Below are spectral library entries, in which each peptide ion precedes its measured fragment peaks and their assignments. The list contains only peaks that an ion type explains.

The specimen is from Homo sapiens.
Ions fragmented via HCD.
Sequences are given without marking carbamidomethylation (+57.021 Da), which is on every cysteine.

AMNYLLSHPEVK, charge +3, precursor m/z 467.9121
922.535   45 = y8, 809.452   64 = y7, 696.367   53 = y6, 609.336   16 = y5, 600.328   11 = y10++, 543.302   13 = y9++, 472.277   82 = y4, 461.772   14 = y8++, 391.197   30 = int NYL, 278.113   37 = int NY
250.118   86 = int NY-CO, 246.181   30 = y2, 246.091   15 = int MN, 227.102   17 = int PE, 203.085   25 = b2, 175.090   100 = a2, 147.113   45 = y1, 136.076   66 = Imm-Y, 130.086   24 = y1-NH3, 129.102   28 = y1-H2O
110.071   23 = Imm-H, 104.053   24 = Imm-M
Probability correct: 0.99